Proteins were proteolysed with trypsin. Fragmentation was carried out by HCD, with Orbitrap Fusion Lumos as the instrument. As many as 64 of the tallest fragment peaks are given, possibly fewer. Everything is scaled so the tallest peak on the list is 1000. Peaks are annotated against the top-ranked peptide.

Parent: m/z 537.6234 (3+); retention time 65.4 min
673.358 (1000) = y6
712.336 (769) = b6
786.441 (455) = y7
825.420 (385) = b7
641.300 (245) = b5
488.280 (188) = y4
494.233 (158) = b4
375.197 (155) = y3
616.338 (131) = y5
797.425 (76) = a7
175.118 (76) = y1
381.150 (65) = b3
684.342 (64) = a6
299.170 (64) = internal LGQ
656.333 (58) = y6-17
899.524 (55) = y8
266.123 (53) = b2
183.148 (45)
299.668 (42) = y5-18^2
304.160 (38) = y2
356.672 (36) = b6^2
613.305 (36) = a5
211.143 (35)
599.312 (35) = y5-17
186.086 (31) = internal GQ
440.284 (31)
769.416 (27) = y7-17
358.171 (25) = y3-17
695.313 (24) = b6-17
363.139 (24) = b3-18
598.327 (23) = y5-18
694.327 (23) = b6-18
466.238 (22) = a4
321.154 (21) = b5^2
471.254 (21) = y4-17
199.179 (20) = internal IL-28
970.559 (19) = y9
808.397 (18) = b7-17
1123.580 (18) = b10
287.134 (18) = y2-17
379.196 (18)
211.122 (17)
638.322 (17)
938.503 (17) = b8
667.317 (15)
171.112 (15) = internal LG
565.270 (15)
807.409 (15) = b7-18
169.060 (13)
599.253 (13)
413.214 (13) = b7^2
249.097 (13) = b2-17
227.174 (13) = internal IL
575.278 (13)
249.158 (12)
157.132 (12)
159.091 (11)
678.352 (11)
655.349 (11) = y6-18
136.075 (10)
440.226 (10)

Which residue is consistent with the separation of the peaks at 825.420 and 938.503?
Difference 113.083, in line with leucine or isoleucine (L/I) (residue mass 113.084).

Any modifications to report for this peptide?
No.

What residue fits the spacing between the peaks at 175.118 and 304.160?
Here the gap is 129.042, a match for glutamate (E) with its residue mass of 129.043.

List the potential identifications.
1) HQDLFAILGQLAER: 99%

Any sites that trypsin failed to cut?
No, none.